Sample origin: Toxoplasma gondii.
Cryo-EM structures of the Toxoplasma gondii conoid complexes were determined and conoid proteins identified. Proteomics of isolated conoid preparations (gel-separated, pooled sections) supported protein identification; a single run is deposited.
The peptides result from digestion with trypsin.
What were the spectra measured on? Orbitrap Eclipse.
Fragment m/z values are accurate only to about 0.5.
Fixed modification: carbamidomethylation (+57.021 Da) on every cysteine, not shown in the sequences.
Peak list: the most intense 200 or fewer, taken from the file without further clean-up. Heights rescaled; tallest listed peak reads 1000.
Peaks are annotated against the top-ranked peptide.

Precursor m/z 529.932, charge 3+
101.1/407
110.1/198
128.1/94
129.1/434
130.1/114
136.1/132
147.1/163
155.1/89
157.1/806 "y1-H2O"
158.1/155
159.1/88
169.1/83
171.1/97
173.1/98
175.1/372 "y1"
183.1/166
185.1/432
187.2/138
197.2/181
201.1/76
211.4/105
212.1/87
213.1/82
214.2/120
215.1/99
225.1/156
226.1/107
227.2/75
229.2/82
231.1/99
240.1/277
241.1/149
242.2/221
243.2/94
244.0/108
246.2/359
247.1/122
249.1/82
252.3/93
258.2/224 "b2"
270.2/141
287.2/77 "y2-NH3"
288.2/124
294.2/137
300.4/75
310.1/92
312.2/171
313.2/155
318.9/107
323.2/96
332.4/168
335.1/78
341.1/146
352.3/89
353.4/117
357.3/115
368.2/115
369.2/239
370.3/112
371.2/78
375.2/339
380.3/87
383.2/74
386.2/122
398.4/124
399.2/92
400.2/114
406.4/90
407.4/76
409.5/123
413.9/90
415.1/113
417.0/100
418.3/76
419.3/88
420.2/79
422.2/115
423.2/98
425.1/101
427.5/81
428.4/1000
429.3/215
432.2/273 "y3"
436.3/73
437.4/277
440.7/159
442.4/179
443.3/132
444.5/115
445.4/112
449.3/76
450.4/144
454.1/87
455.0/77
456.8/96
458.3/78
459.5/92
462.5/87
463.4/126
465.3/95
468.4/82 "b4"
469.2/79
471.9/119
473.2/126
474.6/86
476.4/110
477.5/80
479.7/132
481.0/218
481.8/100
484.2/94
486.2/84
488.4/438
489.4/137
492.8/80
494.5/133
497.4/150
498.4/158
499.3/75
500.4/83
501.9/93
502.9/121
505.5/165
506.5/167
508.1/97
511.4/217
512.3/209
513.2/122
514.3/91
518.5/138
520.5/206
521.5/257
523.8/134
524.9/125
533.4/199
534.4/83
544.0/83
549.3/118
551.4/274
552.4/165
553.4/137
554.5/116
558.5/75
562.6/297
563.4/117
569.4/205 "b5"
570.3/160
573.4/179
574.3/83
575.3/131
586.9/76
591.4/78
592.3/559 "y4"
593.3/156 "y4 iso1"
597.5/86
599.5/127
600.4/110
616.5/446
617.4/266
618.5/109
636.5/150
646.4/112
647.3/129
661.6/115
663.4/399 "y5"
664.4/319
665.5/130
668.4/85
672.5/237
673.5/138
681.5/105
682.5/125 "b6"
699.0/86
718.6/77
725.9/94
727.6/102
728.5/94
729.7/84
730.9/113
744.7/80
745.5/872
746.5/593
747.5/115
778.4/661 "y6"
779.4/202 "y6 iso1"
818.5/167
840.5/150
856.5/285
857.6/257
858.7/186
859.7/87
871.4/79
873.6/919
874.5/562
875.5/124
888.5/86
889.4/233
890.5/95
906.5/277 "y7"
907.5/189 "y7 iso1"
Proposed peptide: EKPLTIQDACQER
Assignment confidence: very high
Formula: C65H110N20O24S; Calculated mass: 1586.7723 Da; Cleavages seen: 9 of 12; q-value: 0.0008; Protein match: Sulfite exporter TauE/SafE protein (TGME49_246178, S8EV39); Species: Toxoplasma gondii